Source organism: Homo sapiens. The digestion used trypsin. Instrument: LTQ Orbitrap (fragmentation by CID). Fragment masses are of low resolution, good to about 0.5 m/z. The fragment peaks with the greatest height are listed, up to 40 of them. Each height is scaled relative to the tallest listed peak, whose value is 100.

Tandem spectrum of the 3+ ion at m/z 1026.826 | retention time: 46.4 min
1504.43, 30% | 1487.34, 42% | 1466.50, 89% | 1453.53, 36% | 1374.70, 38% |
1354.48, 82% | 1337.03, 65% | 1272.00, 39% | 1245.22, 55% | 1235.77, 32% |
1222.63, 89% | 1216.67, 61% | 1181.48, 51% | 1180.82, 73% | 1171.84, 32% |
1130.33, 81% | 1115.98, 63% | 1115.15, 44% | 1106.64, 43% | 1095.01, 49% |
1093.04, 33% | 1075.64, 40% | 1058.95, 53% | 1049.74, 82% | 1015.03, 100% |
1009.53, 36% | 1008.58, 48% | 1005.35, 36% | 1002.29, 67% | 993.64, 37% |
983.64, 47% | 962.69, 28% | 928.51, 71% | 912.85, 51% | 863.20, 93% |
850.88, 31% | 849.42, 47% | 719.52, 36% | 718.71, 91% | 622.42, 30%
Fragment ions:
849.42 y9
962.69 y10 +I
1075.64 y11 +I
1222.63 y12 +F
1095.01 y20^2
1216.67 y23^2 +GDA
1354.48 y25^2 +FQ
1002.29 b17^2
1058.95 b18^2 +I
1115.98 b19^2 +I
1181.48 b20^2 +M
1245.22 b22^2 +GA
1374.70 b25^2 +SGD
Candidates:
1) EELFQGDAFHQ(+0.98)SDTHIFIIMGASGDLAK, probability 0.55
2) EELFQGDAFHQSDTHIFIIMGASGDLAK with an M+1 precursor, probability 0.20
3) something else, probability 0.25
Observed mass: 3077.456 Da